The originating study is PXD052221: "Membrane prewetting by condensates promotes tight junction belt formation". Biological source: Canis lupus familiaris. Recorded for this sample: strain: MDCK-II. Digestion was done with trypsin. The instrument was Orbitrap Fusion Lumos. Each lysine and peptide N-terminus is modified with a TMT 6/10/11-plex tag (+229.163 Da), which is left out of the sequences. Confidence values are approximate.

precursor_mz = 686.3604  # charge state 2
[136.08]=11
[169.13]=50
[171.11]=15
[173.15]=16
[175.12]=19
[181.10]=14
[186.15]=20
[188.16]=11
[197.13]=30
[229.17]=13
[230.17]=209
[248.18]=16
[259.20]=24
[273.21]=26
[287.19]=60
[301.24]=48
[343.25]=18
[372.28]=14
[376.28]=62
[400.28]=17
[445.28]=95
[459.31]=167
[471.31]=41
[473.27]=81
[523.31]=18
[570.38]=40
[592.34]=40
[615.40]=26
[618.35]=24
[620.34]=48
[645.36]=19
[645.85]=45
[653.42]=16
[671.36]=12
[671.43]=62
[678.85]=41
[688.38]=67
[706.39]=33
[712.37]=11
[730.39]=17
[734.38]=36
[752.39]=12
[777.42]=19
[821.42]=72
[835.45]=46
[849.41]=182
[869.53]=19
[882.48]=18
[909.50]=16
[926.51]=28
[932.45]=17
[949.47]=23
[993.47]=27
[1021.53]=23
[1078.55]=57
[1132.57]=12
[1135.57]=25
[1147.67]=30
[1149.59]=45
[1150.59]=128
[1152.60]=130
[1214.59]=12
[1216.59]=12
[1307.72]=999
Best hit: GWFNDM(ox)K
Match confidence: 99%
Modifications: oxidation on M6 | Formula: C57[13C]8H96N12[15N]2O16S | Theoretical neutral mass: 1370.7059 Da | Mass error: +0.3 ppm | Matched intensity: 36% | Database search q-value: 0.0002 | Protein match: Hepatitis A virus cellular receptor 1 (HAVCR1, A0A8P0NP67) | Organism: Canis lupus | Measured neutral mass: 1370.706 Da
Fragment ions:
376.28,y1
523.31,y2
752.39,y4
287.19,b1
473.27,b2
620.34,b3
734.38,b4
849.41,b5
459.31,y2-64
688.38,y4-64
835.45,y5-64
1021.53,y6-64
932.45,b6-64
259.20,a1
445.28,a2
592.34,a3
706.39,a4
821.42,a5
230.17,intact tag